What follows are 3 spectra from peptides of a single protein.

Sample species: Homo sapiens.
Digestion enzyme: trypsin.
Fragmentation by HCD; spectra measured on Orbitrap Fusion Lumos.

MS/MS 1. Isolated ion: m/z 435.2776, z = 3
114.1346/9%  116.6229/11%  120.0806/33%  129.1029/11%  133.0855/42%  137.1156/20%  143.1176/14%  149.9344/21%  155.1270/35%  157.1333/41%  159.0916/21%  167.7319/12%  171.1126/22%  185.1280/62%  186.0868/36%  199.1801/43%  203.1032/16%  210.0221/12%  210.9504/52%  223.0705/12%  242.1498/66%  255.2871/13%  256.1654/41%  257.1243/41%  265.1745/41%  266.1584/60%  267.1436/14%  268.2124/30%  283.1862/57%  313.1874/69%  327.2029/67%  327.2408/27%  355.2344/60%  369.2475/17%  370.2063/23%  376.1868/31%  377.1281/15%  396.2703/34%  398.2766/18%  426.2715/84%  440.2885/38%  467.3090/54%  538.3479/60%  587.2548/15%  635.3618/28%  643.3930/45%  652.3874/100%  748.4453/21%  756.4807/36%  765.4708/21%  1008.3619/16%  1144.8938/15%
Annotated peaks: 155.1270 y1+ +K[Label:13C(6)15N(2)], 283.1862 y2+ +Q, 396.2703 y3+ +I, 467.3090 y4+ +A, 538.3479 y5+ +A, 652.3874 y6+ +N, 765.4708 y7+ +I, 185.1280 b2+ +LA, 256.1654 b3+ +A, 355.2344 b4+ +V, 426.2715 b5+ +A, 137.1156 y1-H2O+, 265.1745 y2-H2O+, 266.1584 y2-NH3+, 635.3618 y6-NH3+, 748.4453 y7-NH3+, 157.1333 a2+, 327.2408 a4+, 398.2766 a5+, 143.1176 internal-AV-CO, 171.1126 internal-AV, 186.0868 internal-NA, 242.1498 internal-IQ, 257.1243 internal-NAA, 313.1874 internal-AIQ, 370.2063 internal-INAA
Match: LAAVALINAAIQK[Label:13C(6)15N(2)]
Match probability: 99%

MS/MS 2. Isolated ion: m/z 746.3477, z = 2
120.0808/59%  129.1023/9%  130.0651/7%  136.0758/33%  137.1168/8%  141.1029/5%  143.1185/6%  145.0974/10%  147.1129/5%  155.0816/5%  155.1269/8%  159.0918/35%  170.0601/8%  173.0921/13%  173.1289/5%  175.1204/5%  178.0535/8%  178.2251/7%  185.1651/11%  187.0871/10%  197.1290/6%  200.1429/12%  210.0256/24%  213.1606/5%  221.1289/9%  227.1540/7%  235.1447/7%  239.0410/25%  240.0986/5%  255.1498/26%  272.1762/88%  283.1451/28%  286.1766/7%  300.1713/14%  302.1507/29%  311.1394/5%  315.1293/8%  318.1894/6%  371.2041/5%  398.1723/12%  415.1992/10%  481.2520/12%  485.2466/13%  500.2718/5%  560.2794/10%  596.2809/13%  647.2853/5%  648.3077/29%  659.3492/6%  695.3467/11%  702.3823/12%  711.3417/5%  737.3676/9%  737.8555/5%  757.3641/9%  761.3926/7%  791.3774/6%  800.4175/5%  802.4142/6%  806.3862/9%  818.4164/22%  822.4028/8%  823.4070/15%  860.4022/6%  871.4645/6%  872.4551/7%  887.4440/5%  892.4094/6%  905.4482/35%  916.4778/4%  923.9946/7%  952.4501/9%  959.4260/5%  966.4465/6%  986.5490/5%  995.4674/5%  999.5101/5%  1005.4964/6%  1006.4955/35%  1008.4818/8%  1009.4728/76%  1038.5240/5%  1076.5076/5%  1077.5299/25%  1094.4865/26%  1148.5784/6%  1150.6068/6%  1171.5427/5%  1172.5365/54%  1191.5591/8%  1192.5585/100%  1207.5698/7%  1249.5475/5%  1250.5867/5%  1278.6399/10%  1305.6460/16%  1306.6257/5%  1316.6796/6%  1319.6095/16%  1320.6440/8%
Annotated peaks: 155.1269 y1+ +K[Label:13C(6)15N(2)], 318.1894 y2+ +Y, 481.2520 y3+ +Y, 596.2809 y4+ +D, 695.3467 y5+ +V, 823.4070 y6+ +Q, 952.4501 y7+ +E, 1009.4728 y8+ +G, 1172.5365 y9+ +Y, 1319.6095 y10+ +F, 173.0921 b2+ +AT, 137.1168 y1-H2O+, 806.3862 y6-NH3+, 155.0816 b2-H2O+, 302.1507 b3-H2O+, 145.0974 a2+, 315.1293 internal-GEQ, 120.0808 immonium F, 136.0758 immonium Y
Match: ATFYGEQVDYYK[Label:13C(6)15N(2)]
Match probability: 99%

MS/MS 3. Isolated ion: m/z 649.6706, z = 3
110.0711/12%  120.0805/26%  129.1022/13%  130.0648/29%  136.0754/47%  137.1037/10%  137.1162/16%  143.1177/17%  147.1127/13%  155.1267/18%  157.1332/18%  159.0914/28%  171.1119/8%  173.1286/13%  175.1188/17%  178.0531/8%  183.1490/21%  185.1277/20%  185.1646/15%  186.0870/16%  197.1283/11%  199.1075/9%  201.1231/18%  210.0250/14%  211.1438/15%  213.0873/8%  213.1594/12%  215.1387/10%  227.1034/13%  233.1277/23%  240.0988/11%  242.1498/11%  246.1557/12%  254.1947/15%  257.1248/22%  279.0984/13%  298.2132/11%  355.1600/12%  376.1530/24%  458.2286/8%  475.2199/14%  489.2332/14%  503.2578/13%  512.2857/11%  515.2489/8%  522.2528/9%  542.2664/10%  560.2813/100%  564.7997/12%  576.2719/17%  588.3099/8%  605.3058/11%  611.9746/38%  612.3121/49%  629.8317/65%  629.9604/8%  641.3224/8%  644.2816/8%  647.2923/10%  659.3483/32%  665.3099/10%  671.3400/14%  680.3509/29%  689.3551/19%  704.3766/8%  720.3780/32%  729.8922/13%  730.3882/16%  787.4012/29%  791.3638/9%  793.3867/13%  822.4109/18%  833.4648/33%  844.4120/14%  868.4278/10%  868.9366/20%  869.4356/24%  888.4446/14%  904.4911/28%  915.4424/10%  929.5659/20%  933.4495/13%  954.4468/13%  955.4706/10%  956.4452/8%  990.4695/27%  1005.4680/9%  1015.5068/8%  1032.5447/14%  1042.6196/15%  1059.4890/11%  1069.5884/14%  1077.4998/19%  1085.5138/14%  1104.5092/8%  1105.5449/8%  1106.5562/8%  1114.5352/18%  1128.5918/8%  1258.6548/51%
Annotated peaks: 155.1267 y1+ +K[Label:13C(6)15N(2)], 254.1947 y2+ +V, 512.2857 y4+ +EE, 720.3780 y6+ +AH, 833.4648 y7+ +L, 904.4911 y8+ +A, 1032.5447 y9+ +Q, 1258.6548 y11+ +PE, 629.8317 y11++, 680.3509 y12++ +T, 729.8922 y13++ +V, 787.4012 y14++ +D, 868.9366 y15++ +Y, 611.9746 y16+++ +P, 211.1438 b2+ +LP, 489.2332 b4+ +YD, 588.3099 b5+ +V, 689.3551 b6+ +T, 915.4424 b8+ +PE, 1114.5352 b10+ +QA, 137.1162 y1-H2O+, 671.3400 b6-H2O+, 888.4446 b16-NH3++, 183.1490 a2+, 355.1600 internal-PEQ, 376.1530 internal-PYD, 475.2199 internal-PYDV, 110.0711 immonium H, 136.0754 immonium Y, 612.3121 y16+++ M+1, 730.3882 y13++ M+1, 869.4356 y15++ M+1
Match: LPYDVTPEQALAHEEVK[Label:13C(6)15N(2)]
Match probability: 99%

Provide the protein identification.
Ras GTPase-activating-like protein IQGAP1 (IQGAP1, P46940).